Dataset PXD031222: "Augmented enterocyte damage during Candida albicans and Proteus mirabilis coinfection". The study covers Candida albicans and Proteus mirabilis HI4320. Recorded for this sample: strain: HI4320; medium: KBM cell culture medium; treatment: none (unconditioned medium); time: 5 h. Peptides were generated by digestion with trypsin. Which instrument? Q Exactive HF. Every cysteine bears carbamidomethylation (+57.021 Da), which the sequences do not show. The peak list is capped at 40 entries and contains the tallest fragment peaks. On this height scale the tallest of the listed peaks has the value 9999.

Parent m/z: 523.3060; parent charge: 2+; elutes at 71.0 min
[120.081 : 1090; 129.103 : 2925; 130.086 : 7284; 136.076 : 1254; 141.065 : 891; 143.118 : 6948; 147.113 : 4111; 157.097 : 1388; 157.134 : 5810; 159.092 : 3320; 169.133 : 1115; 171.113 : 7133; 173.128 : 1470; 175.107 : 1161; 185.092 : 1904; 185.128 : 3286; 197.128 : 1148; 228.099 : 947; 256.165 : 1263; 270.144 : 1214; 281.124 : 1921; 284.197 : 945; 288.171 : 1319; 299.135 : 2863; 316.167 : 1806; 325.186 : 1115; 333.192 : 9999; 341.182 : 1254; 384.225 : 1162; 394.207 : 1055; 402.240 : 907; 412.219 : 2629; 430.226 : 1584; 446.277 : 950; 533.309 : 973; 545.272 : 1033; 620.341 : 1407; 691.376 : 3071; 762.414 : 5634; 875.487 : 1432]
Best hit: VAIAASSIWK, high
Mods: none; Error: +0.6 ppm; Source protein: Periplasmic oligopeptide-binding protein OppA (oppA, B4EXB0); Order taken from the database: V1-A2
Interpreted peaks: {"333.192": "y2", "130.086": "y1-NH3", "171.113": "b2", "143.118": "a2", "157.134": "int AI-CO", "762.414": "y7", "147.113": "y1", "159.092": "W immonium", "185.128": "int AI", "691.376": "y6", "129.103": "y1-H2O", "316.167": "y2-NH3", "620.341": "y5", "256.165": "int AIA", "533.309": "y4", "446.277": "y3", "284.197": "b3"}